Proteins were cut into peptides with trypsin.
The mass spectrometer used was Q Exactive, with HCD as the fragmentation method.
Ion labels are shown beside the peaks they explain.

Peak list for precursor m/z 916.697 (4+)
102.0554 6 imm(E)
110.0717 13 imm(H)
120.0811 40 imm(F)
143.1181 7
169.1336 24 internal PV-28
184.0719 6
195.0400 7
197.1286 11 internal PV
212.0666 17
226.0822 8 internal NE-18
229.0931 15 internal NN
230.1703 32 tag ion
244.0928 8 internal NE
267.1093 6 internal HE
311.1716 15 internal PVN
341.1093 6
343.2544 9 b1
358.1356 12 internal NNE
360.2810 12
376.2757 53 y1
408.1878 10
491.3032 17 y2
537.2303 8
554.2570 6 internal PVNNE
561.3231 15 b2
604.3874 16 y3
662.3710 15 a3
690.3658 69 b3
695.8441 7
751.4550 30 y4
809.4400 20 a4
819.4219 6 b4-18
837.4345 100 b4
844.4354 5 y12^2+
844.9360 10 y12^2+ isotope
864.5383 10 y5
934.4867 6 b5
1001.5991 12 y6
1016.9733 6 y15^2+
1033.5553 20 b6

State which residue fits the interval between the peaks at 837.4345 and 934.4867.
It works out to 97.0522, which fits proline (P) (residue mass 97.0528).

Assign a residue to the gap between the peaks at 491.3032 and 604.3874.
The match is leucine or isoleucine (L/I): gap 113.0842, residue mass 113.0841.

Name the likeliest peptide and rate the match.
[TMT6plex]-LW[Dioxidation]EFPVNNEAGLDDDGSEFHEHIFLDK[TMT6plex]
Estimated confidence: 90%